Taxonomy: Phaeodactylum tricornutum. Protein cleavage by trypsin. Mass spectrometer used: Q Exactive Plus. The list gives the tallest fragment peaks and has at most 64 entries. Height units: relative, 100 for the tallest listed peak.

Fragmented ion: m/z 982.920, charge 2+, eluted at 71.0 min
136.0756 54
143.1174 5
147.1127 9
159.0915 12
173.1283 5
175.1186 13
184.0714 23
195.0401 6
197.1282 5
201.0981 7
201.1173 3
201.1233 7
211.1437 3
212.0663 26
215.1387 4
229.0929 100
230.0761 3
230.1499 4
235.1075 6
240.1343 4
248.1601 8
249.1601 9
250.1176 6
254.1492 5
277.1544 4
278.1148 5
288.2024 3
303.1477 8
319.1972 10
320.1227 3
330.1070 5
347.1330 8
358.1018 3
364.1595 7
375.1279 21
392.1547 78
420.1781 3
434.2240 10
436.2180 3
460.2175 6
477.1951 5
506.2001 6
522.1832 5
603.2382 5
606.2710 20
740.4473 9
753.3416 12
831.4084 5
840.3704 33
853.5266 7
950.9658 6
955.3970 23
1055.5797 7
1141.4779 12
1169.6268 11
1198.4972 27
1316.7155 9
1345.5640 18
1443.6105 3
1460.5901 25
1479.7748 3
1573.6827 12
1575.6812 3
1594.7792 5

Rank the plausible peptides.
{"NNYIDFGWDSFD(cam)DATK": 0.85}

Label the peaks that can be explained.
147.1127 → y(1)
248.1601 → y(2)
319.1972 → y(3)
434.2240 → y(4)
606.2710 → y(5)
753.3416 → y(6)
840.3704 → y(7)
955.3970 → y(8)
1141.4779 → y(9)
1198.4972 → y(10)
1345.5640 → y(11)
1460.5901 → y(12)
1573.6827 → y(13)
229.0929 → b(2)
392.1547 → b(3)
230.1499 → y(2)-H2O
212.0663 → b(2)-NH3
375.1279 → b(3)-NH3
603.2382 → b(5)-NH3
201.0981 → a(2)
364.1595 → a(3)
235.1075 → internal SF
249.1601 → internal YI-CO
250.1176 → internal NY-CO
277.1544 → internal YI
278.1148 → internal NY
320.1227 → internal FD(cam)
506.2001 → internal DFGW
522.1832 → internal DSFD(cam)
136.0756 → immonium Y
159.0915 → immonium W

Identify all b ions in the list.
b2 and b3.

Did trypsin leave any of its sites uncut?
It has none.